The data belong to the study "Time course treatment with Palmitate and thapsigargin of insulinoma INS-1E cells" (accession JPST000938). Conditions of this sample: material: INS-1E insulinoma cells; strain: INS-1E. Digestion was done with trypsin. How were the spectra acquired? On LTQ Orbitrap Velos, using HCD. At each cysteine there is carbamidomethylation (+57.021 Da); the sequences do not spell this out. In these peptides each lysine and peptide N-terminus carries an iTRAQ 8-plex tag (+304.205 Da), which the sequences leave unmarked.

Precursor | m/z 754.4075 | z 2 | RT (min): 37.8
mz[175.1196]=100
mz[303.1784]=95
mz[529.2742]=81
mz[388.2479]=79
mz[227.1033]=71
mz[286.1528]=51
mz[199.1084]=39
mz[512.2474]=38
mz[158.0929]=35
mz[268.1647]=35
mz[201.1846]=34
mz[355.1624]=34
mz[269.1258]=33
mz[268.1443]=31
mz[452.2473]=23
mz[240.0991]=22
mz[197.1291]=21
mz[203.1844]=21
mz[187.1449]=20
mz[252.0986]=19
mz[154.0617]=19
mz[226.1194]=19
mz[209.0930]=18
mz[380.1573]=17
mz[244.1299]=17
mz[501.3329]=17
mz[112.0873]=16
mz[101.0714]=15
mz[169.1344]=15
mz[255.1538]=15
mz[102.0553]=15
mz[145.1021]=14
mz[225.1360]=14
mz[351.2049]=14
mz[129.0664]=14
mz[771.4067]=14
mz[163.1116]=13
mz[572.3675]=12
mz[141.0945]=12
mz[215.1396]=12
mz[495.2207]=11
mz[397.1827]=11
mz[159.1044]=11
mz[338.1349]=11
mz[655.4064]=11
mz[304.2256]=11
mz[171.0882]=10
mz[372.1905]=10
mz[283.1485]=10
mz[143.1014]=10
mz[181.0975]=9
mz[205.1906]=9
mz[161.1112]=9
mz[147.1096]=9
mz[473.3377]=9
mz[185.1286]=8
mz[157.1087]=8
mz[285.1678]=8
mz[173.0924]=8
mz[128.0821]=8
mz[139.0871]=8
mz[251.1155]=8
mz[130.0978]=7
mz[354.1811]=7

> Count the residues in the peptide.
10 residues.

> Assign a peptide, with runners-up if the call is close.
M(ox)LATLEPEQR (near certain, 99%)

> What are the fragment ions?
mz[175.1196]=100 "y1"
mz[303.1784]=95 "y2"
mz[529.2742]=81 "y4"
mz[388.2479]=79 "?"
mz[227.1033]=71 "?"
mz[286.1528]=51 "y2-NH3"
mz[199.1084]=39 "?"
mz[512.2474]=38 "y4-NH3"
mz[158.0929]=35 "y1-NH3"
mz[268.1647]=35 "?"
mz[201.1846]=34 "?"
mz[355.1624]=34 "internal-PEQ"
mz[269.1258]=33 "?"
mz[268.1443]=31 "?"
mz[452.2473]=23 "b1"
mz[240.0991]=22 "?"
mz[197.1291]=21 "?"
mz[203.1844]=21 "?"
mz[187.1449]=20 "?"
mz[252.0986]=19 "?"
mz[154.0617]=19 "?"
mz[226.1194]=19 "?"
mz[209.0930]=18 "?"
mz[380.1573]=17 "?"
mz[244.1299]=17 "?"
mz[501.3329]=17 "b2-CH4SO"
mz[112.0873]=16 "immonium R-NH3"
mz[101.0714]=15 "immonium Q"
mz[169.1344]=15 "?"
mz[255.1538]=15 "?"
mz[102.0553]=15 "immonium E"
mz[145.1021]=14 "?"
mz[225.1360]=14 "?"
mz[351.2049]=14 "?"
mz[129.0664]=14 "?"
mz[771.4067]=14 "y6"
mz[163.1116]=13 "?"
mz[572.3675]=12 "b3-CH4SO"
mz[141.0945]=12 "?"
mz[215.1396]=12 "?"
mz[495.2207]=11 "?"
mz[397.1827]=11 "?"
mz[159.1044]=11 "?"
mz[338.1349]=11 "?"
mz[655.4064]=11 "?"
mz[304.2256]=11 "?"
mz[171.0882]=10 "?"
mz[372.1905]=10 "?"
mz[283.1485]=10 "?"
mz[143.1014]=10 "?"
mz[181.0975]=9 "?"
mz[205.1906]=9 "?"
mz[161.1112]=9 "?"
mz[147.1096]=9 "?"
mz[473.3377]=9 "?"
mz[185.1286]=8 "?"
mz[157.1087]=8 "y1-H2O"
mz[285.1678]=8 "y2-H2O"
mz[173.0924]=8 "?"
mz[128.0821]=8 "?"
mz[139.0871]=8 "?"
mz[251.1155]=8 "?"
mz[130.0978]=7 "?"
mz[354.1811]=7 "?"

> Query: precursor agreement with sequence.
That is an error of -1.0 ppm, since the calculated m/z is 754.4082.